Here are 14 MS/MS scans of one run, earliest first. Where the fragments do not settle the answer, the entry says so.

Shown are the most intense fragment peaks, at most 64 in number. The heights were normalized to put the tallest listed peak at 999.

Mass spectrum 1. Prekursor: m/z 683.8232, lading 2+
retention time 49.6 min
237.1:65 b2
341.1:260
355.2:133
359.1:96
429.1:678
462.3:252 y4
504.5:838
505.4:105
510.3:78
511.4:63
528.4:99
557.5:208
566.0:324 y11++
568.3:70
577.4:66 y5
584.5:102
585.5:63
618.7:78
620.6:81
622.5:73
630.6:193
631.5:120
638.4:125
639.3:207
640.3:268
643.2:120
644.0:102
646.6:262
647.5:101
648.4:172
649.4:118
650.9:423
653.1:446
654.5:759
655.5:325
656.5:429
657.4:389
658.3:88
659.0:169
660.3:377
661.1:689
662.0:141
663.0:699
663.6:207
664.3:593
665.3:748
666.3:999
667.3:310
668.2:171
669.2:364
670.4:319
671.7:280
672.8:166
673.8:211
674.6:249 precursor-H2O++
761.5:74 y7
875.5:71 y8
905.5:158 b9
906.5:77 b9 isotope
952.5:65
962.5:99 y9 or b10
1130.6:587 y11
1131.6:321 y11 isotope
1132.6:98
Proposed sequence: (+27.99)-AHPASNAIDGTER, 30%

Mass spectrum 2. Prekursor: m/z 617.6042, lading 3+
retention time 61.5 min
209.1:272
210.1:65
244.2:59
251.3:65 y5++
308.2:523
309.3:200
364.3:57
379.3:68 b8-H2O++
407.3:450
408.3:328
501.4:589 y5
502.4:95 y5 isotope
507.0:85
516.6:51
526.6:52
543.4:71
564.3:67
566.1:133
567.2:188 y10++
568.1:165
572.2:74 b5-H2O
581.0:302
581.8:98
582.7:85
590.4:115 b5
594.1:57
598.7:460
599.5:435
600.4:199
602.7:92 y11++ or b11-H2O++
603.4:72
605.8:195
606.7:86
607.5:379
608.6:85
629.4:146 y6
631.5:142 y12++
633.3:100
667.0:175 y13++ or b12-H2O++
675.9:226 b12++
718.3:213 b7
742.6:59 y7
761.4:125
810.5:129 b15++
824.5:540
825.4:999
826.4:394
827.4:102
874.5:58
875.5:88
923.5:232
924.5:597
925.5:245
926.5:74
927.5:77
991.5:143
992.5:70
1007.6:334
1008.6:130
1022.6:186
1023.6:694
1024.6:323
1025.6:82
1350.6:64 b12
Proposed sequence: EQC(+57.02)TAGAGC(+71.04)C(+57.02)LQPATGR, 40%

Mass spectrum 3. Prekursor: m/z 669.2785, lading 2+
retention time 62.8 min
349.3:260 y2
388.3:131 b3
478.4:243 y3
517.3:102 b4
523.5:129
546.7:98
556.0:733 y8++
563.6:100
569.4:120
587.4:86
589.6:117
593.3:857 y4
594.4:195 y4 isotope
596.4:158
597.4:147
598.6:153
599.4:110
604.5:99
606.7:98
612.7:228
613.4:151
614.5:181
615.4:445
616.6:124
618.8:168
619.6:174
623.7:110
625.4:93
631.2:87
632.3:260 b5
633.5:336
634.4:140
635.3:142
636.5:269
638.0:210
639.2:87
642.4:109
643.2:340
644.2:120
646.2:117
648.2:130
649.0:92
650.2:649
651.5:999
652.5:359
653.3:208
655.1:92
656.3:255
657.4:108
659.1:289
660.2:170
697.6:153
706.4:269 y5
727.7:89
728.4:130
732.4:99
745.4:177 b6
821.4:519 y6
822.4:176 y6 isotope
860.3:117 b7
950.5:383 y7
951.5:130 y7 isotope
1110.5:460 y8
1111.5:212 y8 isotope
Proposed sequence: LNC(+57.02)EDIDEC(+71.04)R, 70%

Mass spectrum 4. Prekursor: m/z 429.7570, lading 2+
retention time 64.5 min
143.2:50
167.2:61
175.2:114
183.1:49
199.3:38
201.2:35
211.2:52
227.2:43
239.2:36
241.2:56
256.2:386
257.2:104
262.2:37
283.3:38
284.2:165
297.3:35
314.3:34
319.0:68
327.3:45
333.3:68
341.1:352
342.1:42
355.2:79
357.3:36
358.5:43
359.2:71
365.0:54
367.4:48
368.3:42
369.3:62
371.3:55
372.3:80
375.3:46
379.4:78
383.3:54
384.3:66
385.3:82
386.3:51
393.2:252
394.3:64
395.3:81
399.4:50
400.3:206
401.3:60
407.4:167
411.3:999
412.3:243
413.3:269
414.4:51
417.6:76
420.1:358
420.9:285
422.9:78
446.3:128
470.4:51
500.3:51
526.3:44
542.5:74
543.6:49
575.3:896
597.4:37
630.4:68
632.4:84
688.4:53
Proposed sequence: unassigned

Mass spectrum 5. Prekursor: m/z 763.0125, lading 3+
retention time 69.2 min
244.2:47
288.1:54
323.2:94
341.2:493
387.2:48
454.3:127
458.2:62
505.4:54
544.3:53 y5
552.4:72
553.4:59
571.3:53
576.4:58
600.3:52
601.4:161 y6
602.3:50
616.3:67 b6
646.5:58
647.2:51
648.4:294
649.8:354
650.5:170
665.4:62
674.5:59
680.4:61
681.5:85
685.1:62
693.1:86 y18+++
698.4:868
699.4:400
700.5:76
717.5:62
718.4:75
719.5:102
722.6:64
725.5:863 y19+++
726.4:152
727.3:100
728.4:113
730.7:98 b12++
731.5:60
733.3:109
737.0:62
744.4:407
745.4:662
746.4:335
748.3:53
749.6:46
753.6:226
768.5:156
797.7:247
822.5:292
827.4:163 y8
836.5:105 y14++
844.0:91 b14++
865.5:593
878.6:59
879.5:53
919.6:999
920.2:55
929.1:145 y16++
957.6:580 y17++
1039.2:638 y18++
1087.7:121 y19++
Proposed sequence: LPYGGQC(+71.04)RPC(+57.02)PC(+57.02)PEGPGSQR, 70%

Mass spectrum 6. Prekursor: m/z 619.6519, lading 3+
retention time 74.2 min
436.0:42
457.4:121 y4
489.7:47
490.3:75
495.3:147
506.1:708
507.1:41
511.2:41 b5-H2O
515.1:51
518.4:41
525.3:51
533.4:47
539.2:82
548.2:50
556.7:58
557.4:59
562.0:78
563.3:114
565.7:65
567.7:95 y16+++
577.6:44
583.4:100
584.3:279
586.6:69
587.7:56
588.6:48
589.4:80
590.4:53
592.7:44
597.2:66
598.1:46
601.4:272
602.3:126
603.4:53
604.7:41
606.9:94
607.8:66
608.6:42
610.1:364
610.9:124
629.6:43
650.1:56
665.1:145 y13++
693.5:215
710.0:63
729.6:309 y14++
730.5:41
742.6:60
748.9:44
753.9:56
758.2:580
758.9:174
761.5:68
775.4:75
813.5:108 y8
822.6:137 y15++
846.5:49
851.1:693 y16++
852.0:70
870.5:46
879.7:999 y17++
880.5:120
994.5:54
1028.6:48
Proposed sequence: VGGE(+57.02)ESEVTVGGLEPGRK, 25% / VGGEE(+57.02)SEVTVGGLEPGRK, 20% / VGGEESEVTVGGLE(+57.02)PGRK, 15% / VGGEESE(+57.02)VTVGGLEPGRK, 10%

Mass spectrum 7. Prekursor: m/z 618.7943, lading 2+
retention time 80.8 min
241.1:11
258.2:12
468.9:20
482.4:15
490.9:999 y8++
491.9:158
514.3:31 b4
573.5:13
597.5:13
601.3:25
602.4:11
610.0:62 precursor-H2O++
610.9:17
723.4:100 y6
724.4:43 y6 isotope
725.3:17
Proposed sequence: (+27.99)-LDTRPFC(+57.02)SGR, 35%

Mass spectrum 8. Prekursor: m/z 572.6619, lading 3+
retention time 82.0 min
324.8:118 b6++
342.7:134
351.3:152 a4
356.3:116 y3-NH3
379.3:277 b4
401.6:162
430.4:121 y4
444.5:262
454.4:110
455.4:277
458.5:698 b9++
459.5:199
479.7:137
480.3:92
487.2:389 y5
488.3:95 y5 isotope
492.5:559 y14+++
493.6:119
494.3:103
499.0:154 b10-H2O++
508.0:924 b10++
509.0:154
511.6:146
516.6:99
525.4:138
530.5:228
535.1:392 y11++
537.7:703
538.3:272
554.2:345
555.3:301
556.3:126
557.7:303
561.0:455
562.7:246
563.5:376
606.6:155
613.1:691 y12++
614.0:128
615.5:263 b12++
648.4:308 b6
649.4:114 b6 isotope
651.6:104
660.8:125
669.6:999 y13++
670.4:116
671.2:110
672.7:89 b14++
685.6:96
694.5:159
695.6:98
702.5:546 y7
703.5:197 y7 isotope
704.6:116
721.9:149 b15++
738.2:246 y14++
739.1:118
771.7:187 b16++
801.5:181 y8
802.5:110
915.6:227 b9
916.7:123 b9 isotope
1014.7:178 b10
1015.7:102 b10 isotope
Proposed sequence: (+27.99)-VGGHLRPGIVQSGGVVR, 85%

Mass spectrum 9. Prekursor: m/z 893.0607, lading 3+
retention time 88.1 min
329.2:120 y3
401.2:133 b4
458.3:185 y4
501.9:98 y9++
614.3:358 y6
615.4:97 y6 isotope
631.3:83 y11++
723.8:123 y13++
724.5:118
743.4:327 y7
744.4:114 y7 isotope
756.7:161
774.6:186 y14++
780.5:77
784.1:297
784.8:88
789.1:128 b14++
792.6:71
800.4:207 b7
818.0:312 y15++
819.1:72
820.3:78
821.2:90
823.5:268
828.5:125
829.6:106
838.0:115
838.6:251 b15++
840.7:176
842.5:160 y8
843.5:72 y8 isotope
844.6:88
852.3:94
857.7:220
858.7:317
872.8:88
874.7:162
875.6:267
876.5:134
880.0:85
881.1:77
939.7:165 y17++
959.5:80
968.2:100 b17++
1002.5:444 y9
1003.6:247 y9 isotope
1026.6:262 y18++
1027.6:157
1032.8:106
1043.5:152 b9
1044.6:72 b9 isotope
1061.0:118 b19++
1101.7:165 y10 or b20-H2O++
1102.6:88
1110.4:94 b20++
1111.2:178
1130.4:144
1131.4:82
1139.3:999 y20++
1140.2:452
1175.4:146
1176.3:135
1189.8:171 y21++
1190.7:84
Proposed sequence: GIETPQC(+71.04)DQSTGQC(+57.02)VC(+57.02)VEGVEGPR, 70%

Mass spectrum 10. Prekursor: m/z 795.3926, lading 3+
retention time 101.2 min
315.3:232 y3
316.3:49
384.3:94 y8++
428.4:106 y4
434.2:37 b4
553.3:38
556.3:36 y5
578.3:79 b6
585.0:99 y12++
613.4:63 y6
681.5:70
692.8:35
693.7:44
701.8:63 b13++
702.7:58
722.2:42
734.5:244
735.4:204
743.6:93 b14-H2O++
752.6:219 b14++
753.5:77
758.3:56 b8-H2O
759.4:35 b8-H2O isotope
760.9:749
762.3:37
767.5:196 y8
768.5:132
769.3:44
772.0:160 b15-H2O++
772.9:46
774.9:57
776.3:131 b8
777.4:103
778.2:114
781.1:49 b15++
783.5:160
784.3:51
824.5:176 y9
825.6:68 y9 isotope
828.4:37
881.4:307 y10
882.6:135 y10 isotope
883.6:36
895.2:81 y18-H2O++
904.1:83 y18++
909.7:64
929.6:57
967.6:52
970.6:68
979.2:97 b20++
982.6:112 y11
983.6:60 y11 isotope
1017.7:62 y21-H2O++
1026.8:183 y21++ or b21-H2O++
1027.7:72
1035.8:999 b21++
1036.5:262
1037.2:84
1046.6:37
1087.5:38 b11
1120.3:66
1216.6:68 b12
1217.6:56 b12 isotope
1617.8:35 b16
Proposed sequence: C(+71.04)SATGSPTPTLEWTGGPGGQLPAK, 70%

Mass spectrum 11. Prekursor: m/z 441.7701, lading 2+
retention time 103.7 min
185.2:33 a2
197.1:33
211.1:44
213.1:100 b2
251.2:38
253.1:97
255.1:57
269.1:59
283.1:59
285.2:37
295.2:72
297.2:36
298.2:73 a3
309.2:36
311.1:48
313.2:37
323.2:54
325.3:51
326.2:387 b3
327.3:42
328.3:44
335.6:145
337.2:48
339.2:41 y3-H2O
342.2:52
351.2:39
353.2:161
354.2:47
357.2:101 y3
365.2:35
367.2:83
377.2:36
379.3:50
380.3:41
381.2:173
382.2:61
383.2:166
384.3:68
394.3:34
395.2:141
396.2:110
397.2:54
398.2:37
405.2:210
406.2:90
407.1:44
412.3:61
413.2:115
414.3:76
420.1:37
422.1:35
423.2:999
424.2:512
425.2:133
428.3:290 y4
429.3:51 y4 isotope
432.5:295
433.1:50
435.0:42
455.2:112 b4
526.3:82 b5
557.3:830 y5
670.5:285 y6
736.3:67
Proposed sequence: (+27.99)-ALLEAPLK, 85%

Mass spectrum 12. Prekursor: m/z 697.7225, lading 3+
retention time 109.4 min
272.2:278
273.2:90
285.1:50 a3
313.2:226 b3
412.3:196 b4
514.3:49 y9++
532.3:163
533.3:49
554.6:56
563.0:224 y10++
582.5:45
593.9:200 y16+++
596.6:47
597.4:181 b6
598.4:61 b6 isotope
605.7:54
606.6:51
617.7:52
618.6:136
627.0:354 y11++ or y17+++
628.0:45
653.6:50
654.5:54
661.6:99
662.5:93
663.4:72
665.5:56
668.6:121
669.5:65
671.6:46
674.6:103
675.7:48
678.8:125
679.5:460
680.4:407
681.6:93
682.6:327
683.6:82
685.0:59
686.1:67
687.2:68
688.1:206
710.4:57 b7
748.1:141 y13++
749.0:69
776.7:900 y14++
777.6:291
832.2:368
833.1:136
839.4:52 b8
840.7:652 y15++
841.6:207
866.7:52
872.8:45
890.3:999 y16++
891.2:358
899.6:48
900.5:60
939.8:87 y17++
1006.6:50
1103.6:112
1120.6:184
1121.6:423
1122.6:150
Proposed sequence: (+27.99)-NAVVQGLEQPHGLVVHPLR, 80%

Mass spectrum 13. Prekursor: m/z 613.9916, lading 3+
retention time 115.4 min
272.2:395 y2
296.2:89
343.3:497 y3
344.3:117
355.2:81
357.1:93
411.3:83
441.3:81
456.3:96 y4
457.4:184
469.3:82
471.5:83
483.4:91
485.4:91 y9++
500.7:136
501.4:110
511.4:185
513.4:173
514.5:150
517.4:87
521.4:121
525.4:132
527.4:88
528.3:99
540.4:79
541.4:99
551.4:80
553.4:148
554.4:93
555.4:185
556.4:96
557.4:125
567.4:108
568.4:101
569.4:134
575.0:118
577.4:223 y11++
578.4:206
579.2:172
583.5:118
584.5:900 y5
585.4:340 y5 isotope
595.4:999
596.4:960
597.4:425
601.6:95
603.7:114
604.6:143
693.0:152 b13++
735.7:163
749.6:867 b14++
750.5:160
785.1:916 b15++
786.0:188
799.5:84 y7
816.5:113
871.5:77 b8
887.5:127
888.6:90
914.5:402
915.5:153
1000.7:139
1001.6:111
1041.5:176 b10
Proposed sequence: DLD(+57.02)QASLAAVSQQLAPR, 35% / D(+57.02)LDQASLAAVSQQLAPR, 35%

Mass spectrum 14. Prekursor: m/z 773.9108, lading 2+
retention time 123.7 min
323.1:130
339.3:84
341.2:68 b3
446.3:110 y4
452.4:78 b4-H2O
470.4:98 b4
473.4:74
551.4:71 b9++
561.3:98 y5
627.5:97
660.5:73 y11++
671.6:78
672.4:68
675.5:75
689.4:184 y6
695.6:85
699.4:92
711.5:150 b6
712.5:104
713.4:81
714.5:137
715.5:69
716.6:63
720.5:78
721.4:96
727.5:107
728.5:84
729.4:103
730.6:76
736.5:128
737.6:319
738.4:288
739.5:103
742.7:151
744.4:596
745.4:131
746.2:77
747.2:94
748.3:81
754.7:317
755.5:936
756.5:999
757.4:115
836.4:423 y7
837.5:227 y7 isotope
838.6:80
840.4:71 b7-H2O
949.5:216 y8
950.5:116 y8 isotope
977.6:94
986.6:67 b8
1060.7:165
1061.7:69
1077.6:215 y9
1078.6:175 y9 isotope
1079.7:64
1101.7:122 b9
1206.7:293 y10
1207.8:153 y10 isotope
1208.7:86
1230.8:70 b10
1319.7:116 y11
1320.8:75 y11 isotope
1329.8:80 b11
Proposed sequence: (+27.99)-AKLEQLFQDEVAK, 75%

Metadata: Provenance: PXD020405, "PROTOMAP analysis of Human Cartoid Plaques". The sample comes from Homo sapiens. The study compares the proteome of ruptured (ulcerated) regions of human carotid atherosclerotic plaques with stable plaque tissue from the same specimens, using the PROTOMAP approach. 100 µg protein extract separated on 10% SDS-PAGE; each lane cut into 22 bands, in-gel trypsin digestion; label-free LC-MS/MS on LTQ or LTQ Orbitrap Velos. The sample: material: carotid atherosclerotic plaque tissue; clinical group: carotid atherosclerosis; method: SDS-PAGE in-gel tryptic digest, label-free LC-MS/MS; fraction: gel band 1. Peptides were produced with trypsin as the protease. Fragmentation = CID. Fragment masses are of low resolution, good to about 0.5 m/z.